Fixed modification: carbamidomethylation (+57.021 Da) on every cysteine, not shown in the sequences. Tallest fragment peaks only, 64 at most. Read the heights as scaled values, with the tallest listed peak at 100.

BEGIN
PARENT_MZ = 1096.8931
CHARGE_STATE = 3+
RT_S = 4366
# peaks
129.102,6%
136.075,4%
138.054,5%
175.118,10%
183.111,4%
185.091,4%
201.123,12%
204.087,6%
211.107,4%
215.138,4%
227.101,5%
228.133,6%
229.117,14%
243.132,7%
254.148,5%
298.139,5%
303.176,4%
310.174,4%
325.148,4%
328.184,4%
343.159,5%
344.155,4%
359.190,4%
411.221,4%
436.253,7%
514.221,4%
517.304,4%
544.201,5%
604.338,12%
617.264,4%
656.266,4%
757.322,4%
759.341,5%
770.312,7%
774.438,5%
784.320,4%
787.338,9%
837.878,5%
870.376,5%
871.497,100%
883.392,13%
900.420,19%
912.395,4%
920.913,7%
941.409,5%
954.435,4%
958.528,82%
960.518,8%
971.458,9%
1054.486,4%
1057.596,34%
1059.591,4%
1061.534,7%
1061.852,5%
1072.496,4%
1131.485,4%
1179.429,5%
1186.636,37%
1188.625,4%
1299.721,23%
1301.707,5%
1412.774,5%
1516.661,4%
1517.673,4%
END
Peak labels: 175.118 -> y1 +R; 303.176 -> y2 +Q; 517.304 -> y4 +TL; 604.338 -> y5 +S; 774.438 -> y7 +GL; 871.497 -> y8 +P; 436.253 -> y8++; 958.528 -> y9 +S; 1057.596 -> y10 +V; 1186.636 -> y11 +E; 1299.721 -> y12 +L; 228.133 -> b2 +VQ; 343.159 -> b3 +D; 514.221 -> b5 +NG; 787.338 -> b7 +CL; 900.420 -> b8 +I; 971.458 -> b9 +A; 1131.485 -> b10 +C; 211.107 -> b2-NH3; 325.148 -> b3-H2O; 770.312 -> b7-NH3; 883.392 -> b8-NH3; 954.435 -> b9-NH3; 759.341 -> a7; 183.111 -> internal-LS-H2O; 185.091 -> internal-SP; 201.123 -> internal-LS; 215.138 -> internal-TL; 229.117 -> internal-EV; 243.132 -> internal-LE; 359.190 -> internal-GLST
Matches: {"VQDNGCLIACGSQLGTTTLLEVSPGLSTLQR": "high"}
Modifications: only the fixed ones
Matched intensity: 74%
Measured neutral mass: 3287.657 Da
Residues whose order the peaks leave open: V1-Q2, N4-G5, C6-L7, G11-L19, G25-L26, T28-L29

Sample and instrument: Sample from Homo sapiens. Sample details: material: ejaculated spermatozoa. The digesting enzyme was trypsin. These are HCD spectra.